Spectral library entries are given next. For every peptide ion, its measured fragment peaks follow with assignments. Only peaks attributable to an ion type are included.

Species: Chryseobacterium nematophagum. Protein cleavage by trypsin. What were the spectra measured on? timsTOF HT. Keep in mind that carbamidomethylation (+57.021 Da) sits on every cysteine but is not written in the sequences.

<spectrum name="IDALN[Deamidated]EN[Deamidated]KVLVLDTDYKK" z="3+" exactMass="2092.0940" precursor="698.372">
<mzs>2093.114 1980.021 1864.998 1793.956 1680.875 1662.859 1436.792 1321.775 1193.668 1094.607 999.501 981.521 882.457 783.422 769.374 654.347 438.273 300.155</mzs>
<intensities>48 77 43 37 100 14 19 15 6 13 11 9 31 10 58 20 10 21</intensities>
<assignment>"p" "y17" "y16" "y15" "y14" "y14-H2O" "y12" "y11" "y10" "y9" "b9" "y8" "y7" "y13++" "y6" "y5" "y3" "b3"</assignment>
</spectrum>
How sure: 98%